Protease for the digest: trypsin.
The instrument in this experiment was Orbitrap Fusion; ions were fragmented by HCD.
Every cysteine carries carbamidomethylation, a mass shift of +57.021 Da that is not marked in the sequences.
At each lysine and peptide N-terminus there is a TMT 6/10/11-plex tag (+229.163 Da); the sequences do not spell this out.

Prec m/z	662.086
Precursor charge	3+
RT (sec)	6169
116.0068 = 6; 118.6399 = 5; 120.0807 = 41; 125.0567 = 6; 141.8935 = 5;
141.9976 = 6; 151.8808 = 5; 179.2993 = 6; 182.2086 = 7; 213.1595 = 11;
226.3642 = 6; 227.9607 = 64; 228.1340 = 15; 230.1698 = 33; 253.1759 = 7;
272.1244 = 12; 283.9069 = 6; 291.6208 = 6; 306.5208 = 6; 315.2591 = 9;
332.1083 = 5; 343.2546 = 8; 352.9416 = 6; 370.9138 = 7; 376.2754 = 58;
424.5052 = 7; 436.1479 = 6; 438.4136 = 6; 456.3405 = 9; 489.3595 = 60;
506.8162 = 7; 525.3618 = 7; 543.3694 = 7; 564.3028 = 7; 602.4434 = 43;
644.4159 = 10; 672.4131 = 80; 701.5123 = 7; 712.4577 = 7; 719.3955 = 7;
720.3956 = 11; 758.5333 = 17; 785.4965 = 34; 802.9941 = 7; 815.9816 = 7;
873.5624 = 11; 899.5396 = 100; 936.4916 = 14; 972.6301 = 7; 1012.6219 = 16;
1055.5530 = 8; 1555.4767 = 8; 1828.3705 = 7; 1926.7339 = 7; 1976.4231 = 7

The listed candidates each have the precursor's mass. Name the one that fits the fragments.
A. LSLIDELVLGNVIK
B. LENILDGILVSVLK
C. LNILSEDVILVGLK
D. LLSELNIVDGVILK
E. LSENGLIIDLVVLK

D, sequence LLSELNIVDGVILK. The b and y ion matches total 4 for A, 3 for B, 6 for C, 14 for D and 3 for E.

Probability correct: 99%
Fragment assignments:
376.2754 → y1
489.3595 → y2
602.4434 → y3
701.5123 → y4
758.5333 → y5
873.5624 → y6
972.6301 → y7
343.2546 → b1
456.3405 → b2
543.3694 → b3
672.4131 → b4
785.4965 → b5
899.5396 → b6
1012.6219 → b7
525.3618 → b3-H2O
315.2591 → a1
644.4159 → a4
213.1595 → int(IV)
228.1340 → int(LN)
272.1244 → int(VDG)
230.1698 → intact tag